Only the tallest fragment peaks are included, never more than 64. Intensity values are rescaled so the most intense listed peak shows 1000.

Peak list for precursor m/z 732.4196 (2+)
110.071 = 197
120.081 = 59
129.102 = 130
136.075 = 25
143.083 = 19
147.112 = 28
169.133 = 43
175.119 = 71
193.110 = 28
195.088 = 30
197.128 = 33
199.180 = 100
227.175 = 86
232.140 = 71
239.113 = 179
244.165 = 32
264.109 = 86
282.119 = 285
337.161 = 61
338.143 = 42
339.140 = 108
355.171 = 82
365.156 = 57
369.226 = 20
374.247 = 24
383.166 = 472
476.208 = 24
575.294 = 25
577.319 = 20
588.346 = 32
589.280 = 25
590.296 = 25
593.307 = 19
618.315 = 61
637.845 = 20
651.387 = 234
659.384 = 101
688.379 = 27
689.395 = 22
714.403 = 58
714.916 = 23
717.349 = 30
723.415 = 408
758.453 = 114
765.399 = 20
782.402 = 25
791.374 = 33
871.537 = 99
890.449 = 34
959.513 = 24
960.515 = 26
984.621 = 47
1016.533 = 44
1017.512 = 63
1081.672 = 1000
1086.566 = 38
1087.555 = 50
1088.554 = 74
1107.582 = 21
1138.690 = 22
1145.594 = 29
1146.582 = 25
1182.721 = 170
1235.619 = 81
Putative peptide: SGHTPILVATAVAAR (very strong, 99%)
Modified residues: none | Formula: C64H110N20O19 | Monoisotopic mass: 1462.8256 Da | Precursor mass error: -0.7 ppm | Share of listed intensity explained: 70% | Observed mass: 1462.825 Da
Labelled peaks: {"imm H": 110.071, "y1": 175.119, "GH internal": 195.088, "IL-CO internal": 199.180, "IL internal": 227.175, "HT internal": 239.113, "b3-H2O": 264.109, "b3": 282.119, "a4": 355.171, "b4-H2O": 365.156, "b4": 383.166, "b6-H2O": 575.294, "y6": 588.346, "b6": 593.307, "y13-H2O^2+": 651.387, "y7": 659.384, "b7-H2O": 688.379, "parent-H2O^2+": 723.415, "y8": 758.453, "y9": 871.537, "y10": 984.621, "y11": 1081.672, "y12": 1182.721}
Likely interfering peptide: AAEAPKVDPVEPVVTETSEPK (3+), giving b2 143.083, y1 147.112, y2 244.165, b8 782.402, y7 791.374, y8 890.449, y10 1086.566

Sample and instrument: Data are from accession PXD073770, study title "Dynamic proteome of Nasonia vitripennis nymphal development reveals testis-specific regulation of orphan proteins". The biological material was derived from Nasonia vitripennis. Protease used: trypsin. Instrument = Q Exactive HF.